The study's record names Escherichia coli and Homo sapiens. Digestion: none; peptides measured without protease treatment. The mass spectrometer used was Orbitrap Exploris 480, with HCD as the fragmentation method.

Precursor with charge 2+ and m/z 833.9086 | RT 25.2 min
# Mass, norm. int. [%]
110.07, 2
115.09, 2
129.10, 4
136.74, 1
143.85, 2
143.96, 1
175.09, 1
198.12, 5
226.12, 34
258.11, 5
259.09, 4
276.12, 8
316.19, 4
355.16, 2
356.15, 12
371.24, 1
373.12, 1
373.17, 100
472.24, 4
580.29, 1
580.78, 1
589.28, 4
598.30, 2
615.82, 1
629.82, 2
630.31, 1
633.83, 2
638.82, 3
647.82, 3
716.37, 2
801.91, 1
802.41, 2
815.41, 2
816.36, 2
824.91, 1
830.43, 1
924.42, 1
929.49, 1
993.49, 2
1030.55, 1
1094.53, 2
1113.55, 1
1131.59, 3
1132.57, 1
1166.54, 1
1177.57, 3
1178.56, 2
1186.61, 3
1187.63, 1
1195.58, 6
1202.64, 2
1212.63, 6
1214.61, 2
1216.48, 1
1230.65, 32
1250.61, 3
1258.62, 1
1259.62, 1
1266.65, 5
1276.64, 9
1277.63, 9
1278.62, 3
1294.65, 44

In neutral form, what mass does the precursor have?
Applying (m/z − 1.00728) × 2 yields 1665.803 Da.

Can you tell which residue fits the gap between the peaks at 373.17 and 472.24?
It works out to 99.07, which fits valine (V) (residue mass 99.07).

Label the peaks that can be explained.
y2 +QE = 276.12 | y3 +P = 373.17 | y4 +V = 472.24 | b3 +KKN = 371.24 | b6 +PM(+15.99)T = 716.37 | b7 +N = 830.43 | b8 +Y = 993.49 | b9 +T = 1094.53 | b10 +T = 1195.58 | b10++ = 598.30 | b11 +V = 1294.65 | b11++ = 647.82 | y2-H2O = 258.11 | y2-NH3 = 259.09 | y3-H2O = 355.16 | y3-NH3 = 356.15 | b10-H2O = 1177.57 | b10-NH3 = 1178.56 | b10-H2O++ = 589.28 | b11-CH4SO = 1230.65 | b11-H2O = 1276.64 | b11-NH3 = 1277.63 | b11-H2O++ = 638.82 | a11 = 1266.65 | p-CH4SO++ = 801.91 | p-H2O++ = 824.91 | internal PQ-CO = 198.12 | internal PQ = 226.12

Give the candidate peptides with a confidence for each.
KKNPM(+15.99)TNYTTVPQE
Assignment confidence: confident

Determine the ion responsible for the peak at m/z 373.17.
The ion y3 accounts for m/z 373.17: the last 3 residues (PQE), charge 1+.

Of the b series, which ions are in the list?
b3, b6, b7, b8, b9, b10 and b11.